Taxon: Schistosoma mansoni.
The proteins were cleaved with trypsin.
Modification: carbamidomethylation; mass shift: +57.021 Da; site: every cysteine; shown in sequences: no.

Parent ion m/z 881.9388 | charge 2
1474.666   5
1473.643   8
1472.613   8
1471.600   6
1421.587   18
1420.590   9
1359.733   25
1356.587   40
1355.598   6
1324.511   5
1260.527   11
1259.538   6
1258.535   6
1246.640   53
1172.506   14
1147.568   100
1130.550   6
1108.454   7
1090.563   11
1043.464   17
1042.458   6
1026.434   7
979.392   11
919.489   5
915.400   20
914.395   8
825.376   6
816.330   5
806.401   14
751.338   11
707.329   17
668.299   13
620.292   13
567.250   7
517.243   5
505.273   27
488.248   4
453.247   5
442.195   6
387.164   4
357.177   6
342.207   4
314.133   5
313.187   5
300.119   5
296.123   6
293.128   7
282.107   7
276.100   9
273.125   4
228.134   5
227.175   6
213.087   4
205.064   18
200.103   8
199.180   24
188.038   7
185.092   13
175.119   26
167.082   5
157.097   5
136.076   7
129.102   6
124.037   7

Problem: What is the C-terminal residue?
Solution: Arginine, written R.

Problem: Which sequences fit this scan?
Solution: GM[+15.9949]AQLVGGNLVSDQTTR (confidence 99%)

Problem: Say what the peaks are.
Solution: 129.10: internal VG-CO, 157.10: internal VG, 175.12: y1, 200.10: internal AQ, 205.06: b2, 228.13: internal NL, 276.10: b3, 313.19: internal AQL, 453.25: b5-CH4SO, 488.25: y4-NH3, 505.27: y4, 517.24: b5, 620.29: y5, 707.33: y6, 806.40: y7, 919.49: y8, 1130.55: y11-NH3, 1147.57: y11, 1246.64: y12, 1359.73: y13

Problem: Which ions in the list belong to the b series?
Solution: b2, b3 and b5.

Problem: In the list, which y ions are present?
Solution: y1, y4, y5, y6, y7, y8, y11, y12 and y13.

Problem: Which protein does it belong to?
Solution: Putative atlastin (G4VPP5), residues 508 to 524.